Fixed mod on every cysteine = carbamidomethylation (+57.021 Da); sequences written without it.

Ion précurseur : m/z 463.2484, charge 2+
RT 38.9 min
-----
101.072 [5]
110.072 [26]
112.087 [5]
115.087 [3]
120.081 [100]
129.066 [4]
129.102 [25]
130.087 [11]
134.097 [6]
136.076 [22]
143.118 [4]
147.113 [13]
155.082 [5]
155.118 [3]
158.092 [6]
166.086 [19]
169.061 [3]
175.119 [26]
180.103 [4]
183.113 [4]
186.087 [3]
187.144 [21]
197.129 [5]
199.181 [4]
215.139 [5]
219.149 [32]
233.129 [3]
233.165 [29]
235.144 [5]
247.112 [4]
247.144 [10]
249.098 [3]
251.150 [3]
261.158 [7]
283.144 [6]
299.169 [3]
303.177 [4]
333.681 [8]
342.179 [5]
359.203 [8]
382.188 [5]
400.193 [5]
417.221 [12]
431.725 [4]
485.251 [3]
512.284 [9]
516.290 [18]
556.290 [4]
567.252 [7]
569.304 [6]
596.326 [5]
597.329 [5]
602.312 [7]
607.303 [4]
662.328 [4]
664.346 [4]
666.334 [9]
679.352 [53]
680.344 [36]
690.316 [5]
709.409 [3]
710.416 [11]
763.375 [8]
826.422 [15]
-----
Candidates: {"VFYVNQR": "99%"}
Mods: none
Chemical formula: C43H64N12O11
Matched intensity: 45%
Cleavages seen: 6 of 6
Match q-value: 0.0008
Protein: DNA polymerase epsilon catalytic subunit A (POLE, Q07864)
Residues: 1365-1371
Taxon: Homo sapiens
Measured neutral mass: 924.482 Da
Order not shown by the fragments: none
Peak annotations:
-----
101.072 [5] "immonium Q"
110.072 [26] "unknown"
112.087 [5] "immonium R-17"
115.087 [3] "unknown"
120.081 [100] "immonium F"
129.066 [4] "unknown"
129.102 [25] "unknown"
130.087 [11] "unknown"
134.097 [6] "unknown"
136.076 [22] "immonium Y"
143.118 [4] "unknown"
147.113 [13] "unknown"
155.082 [5] "unknown"
155.118 [3] "unknown"
158.092 [6] "y1-17"
166.086 [19] "unknown"
169.061 [3] "unknown"
175.119 [26] "y1"
180.103 [4] "unknown"
183.113 [4] "unknown"
186.087 [3] "unknown"
187.144 [21] "unknown"
197.129 [5] "unknown"
199.181 [4] "unknown"
215.139 [5] "unknown"
219.149 [32] "a2"
233.129 [3] "unknown"
233.165 [29] "unknown"
235.144 [5] "unknown"
247.112 [4] "unknown"
247.144 [10] "b2"
249.098 [3] "unknown"
251.150 [3] "unknown"
261.158 [7] "unknown"
283.144 [6] "unknown"
299.169 [3] "unknown"
303.177 [4] "y2"
333.681 [8] "unknown"
342.179 [5] "int. VNQ"
359.203 [8] "unknown"
382.188 [5] "unknown"
400.193 [5] "y3-17"
417.221 [12] "y3"
431.725 [4] "unknown"
485.251 [3] "unknown"
512.284 [9] "unknown"
516.290 [18] "y4"
556.290 [4] "unknown"
567.252 [7] "unknown"
569.304 [6] "unknown"
596.326 [5] "unknown"
597.329 [5] "unknown"
602.312 [7] "unknown"
607.303 [4] "unknown"
662.328 [4] "y5-17"
664.346 [4] "unknown"
666.334 [9] "unknown"
679.352 [53] "y5"
680.344 [36] "unknown"
690.316 [5] "unknown"
709.409 [3] "unknown"
710.416 [11] "unknown"
763.375 [8] "unknown"
826.422 [15] "y6"
-----

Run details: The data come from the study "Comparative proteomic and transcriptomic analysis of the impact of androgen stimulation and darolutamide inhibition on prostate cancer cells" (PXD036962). Source species: Homo sapiens. Experimental condition: strain: VCaP; material: prostate cancer cell line. Proteins were cut into peptides with trypsin. Fragmentation was carried out by HCD, with Q Exactive Plus as the instrument.